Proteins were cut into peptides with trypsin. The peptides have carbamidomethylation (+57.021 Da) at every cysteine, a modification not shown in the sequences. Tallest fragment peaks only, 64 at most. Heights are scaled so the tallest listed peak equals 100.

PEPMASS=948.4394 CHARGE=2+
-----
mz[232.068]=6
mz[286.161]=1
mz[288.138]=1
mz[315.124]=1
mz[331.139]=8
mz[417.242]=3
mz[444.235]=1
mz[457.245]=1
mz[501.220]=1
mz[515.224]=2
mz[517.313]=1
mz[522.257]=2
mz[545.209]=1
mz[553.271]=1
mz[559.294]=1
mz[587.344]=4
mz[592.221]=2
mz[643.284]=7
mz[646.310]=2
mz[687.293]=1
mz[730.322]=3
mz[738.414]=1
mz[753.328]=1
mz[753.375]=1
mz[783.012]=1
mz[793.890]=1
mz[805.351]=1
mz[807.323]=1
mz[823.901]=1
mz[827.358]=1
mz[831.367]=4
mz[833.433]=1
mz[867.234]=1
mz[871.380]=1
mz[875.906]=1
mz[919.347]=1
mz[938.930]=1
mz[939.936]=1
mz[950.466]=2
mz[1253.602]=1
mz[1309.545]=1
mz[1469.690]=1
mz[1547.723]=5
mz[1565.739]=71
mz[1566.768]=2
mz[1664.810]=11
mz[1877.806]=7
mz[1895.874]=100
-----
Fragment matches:
y3	417.242
y5	587.344
y11	1253.602
y15	1565.739
y16	1664.810
b3	331.139
b5	515.224
b7	643.284
b8	730.322
b9	831.367
b13	1309.545
y15-H2O	1547.723
y16-H2O²⁺	823.901
prec-NH3²⁺	939.936
prec	1895.874
Interpretation: [Carbamyl]-GMVPSGASTGEYEAVELR (40%)